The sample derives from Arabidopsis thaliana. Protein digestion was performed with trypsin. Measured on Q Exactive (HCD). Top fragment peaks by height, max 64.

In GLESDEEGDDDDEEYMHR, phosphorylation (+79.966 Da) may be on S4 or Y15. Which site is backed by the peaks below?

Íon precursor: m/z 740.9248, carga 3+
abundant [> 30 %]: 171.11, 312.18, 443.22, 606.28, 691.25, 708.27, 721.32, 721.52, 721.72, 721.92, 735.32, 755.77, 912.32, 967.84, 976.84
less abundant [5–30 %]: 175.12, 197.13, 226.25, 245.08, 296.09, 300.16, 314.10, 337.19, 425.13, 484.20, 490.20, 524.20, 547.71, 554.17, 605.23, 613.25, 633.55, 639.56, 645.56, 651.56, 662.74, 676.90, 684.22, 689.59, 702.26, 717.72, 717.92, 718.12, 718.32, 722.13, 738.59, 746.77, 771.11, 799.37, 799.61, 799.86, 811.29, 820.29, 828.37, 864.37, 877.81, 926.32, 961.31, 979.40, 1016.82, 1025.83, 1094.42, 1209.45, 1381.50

GLES[Phospho]DEEGDDDDEEYMHR, modified at S4. Ion(s) y4 at 606.28, y11 2+ at 691.25 and y12 2+ at 755.77: match for S4, no match for Y15.

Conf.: near certain
Peak identities: b2 = 171.11, y1 = 175.12, int(DE) = 245.08, b3 = 300.16, y2 = 312.18, y3 = 443.22, b5-H3PO4 = 484.20, y7 2+ = 490.20, y8 2+ = 547.71, y9 2+ = 605.23, y4 = 606.28, b6-H3PO4 = 613.25, y10 2+ = 662.74, y16 3+ = 684.22, y11 2+ = 691.25, p-H3PO4 3+ = 708.27, y5 = 735.32, y12-H2O 2+ = 746.77, y12 2+ = 755.77, y13-H2O 2+ = 811.29, y13 2+ = 820.29, y6 = 864.37, y14 2+ = 877.81, y15-H3PO4 2+ = 912.32, y15 2+ = 961.31, y16-H3PO4 2+ = 976.84, y7 = 979.40, y16-H2O 2+ = 1016.82, y16 2+ = 1025.83, y8 = 1094.42, y9 = 1209.45, y11 = 1381.50